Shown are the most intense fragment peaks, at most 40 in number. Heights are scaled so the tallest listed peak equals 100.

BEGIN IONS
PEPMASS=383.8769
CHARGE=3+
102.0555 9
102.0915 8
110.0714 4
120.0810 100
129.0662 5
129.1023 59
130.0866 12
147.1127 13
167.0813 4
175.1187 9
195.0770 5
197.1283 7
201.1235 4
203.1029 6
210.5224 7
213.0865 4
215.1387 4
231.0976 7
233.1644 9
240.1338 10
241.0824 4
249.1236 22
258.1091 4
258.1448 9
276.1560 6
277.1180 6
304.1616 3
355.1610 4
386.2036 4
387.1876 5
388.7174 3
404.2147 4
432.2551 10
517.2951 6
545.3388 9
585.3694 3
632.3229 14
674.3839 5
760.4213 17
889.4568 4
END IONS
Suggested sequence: IFEKDIQEK
Probability correct: 0.99
Modifications: none
Formula: C52H84N12O17
Species: Bacillus subtilis
Peak identities: imm. F at 120.0810; y1-H2O at 129.1023; int(FE-CO) at 249.1236; y6 at 760.4213; y5 at 632.3229; y1 at 147.1127; y1-NH3 at 130.0866; imm. E at 102.0555; a2 at 233.1644; y2-H2O at 258.1448; int(FE) at 277.1180; y4 at 517.2951; y2 at 276.1560; y3-NH3 at 387.1876; y7 at 889.4568; y3 at 404.2147; y3-H2O at 386.2036; int(QE) at 258.1091

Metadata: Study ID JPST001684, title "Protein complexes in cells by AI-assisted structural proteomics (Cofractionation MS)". Sampled organism(s): Bacillus subtilis subsp. subtilis str. 168. Conditions of this sample: strain: 168. Digestion was done with trypsin. Analysis was carried out on Q Exactive.